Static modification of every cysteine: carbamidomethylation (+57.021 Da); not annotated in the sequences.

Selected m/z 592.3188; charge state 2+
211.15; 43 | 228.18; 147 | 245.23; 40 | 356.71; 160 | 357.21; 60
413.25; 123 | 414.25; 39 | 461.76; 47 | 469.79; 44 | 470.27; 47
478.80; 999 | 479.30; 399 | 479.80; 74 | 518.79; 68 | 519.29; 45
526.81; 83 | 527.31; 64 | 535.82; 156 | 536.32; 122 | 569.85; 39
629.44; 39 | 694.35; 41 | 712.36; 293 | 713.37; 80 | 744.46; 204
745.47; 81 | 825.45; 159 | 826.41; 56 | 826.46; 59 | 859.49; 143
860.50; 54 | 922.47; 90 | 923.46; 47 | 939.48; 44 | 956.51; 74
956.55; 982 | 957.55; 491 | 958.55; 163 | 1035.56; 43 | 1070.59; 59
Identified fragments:
* 245.23 = y_2
* 629.44 = y_5
* 744.46 = y_6
* 859.49 = y_7
* 956.55 = y_8
* 478.80 = y_8(2+)
* 1070.59 = y_9
* 535.82 = y_9(2+)
* 228.18 = b_2
* 469.79 = y_8-H2O(2+)
* 211.15 = b_2-NH3
* 694.35 = b_6-NH3
* 922.47 = b_8-NH3
* 1035.56 = b_9-NH3
* 526.81 = b_9(2+) or y_9-H2O(2+)
* 745.47 = y_6 iso1
* 860.50 = y_7 iso1
* 923.46 = b_8-NH3 iso1
* 957.55 = y_8 iso1
Matches:
1. INPDDRIDIL	confident, 99%
Monoisotopic mass: 1182.6245 Da | Protein: Aconitate hydratase, mitochondrial (ACO1, P19414) | Residues: 715-724 | Organism: Saccharomyces cerevisiae | Precursor neutral mass: 1182.623 Da | Cleavage: one end was not made by the enzyme

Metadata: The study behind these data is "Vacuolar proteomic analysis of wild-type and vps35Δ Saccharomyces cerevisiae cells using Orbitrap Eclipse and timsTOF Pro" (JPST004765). Taxon: Saccharomyces cerevisiae. Conditions of this sample: strain: BY4741; material: isolated vacuoles; genotype: wild type; time: stationary phase. The proteins were cleaved with trypsin. MS2 resolution: low (0.5 m/z tolerance).